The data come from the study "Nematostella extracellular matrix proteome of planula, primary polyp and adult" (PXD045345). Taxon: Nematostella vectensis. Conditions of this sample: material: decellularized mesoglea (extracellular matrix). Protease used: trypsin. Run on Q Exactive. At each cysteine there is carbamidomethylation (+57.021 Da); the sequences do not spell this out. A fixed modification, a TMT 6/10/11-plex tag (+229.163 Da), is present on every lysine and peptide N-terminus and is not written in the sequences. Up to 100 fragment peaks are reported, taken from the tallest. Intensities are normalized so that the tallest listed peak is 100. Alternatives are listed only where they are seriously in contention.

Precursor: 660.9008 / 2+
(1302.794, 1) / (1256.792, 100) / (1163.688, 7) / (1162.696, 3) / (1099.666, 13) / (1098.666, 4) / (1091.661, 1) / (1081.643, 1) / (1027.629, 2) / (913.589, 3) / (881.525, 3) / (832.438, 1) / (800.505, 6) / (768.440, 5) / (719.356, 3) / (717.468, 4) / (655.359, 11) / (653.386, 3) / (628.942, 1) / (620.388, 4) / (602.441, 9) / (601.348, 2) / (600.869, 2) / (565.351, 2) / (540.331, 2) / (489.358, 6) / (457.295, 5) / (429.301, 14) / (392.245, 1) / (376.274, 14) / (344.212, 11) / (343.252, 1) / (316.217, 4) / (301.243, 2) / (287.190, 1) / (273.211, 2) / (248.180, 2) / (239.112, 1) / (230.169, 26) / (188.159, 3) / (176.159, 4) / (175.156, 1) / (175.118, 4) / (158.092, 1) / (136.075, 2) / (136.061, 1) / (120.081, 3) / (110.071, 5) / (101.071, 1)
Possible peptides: {"NIM[Oxidation]DIIK": "high"}
Elemental formula: C53[13C]8H107N11[15N]2O16S
Calculated mass: 1319.7889 Da
Precursor error: -1.4 ppm
Matched intensity: 41%
Bond coverage: 6 of 6
Protein match: AP-3 complex subunit delta (NEMVEDRAFT_v1g114271, A7SDJ0)
Location: 363-369
Stretches of unproven order: none
Peak annotations: y1 (376.274), y2 (489.358), y3 (602.441), y4 (717.468), b1 (344.212), b2 (457.295), b4 (719.356), b5 (832.438), y5-CH4SO (800.505), y6-CH4SO (913.589), b3-CH4SO (540.331), b4-CH4SO (655.359), b5-CH4SO (768.440), b6-CH4SO (881.525), a1 (316.217), a2 (429.301), intact tag (230.169)